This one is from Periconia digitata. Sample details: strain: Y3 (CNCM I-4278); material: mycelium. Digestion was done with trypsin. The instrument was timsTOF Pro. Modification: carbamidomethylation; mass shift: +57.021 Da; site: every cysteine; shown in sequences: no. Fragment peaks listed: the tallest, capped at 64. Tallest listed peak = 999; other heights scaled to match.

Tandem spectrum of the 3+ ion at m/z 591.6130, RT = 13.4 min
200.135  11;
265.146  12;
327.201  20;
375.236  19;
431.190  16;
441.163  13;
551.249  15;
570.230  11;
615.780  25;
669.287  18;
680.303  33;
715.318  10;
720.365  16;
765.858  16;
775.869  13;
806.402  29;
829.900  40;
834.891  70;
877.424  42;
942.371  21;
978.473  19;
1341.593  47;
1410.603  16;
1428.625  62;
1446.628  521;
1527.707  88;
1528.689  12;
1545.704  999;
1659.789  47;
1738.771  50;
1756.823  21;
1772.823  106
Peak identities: 375.24 y3 +SIR, 806.40 y7, 877.42 y8 +A, 978.47 y9 +T, 615.78 y11++ +DH, 680.30 y12++ +E, 1446.63 y13 +S, 1545.70 y14 +V, 829.90 y15++ +L, 327.20 b3 +NLV, 1341.59 y12-H2O, 1428.63 y13-H2O, 715.32 y13-NH3++, 1527.71 y14-H2O, 1528.69 y14-NH3, 200.14 a2, 1772.82 precursor
Rank 1: NLVSEDHTASDTQSIR [0.99]
PTMs: none | Molecular formula: C71H117N23O30 | Calculated mass: 1771.8337 Da | Bond coverage: 9 of 15 | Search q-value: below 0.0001 | Neutral mass: 1771.817 Da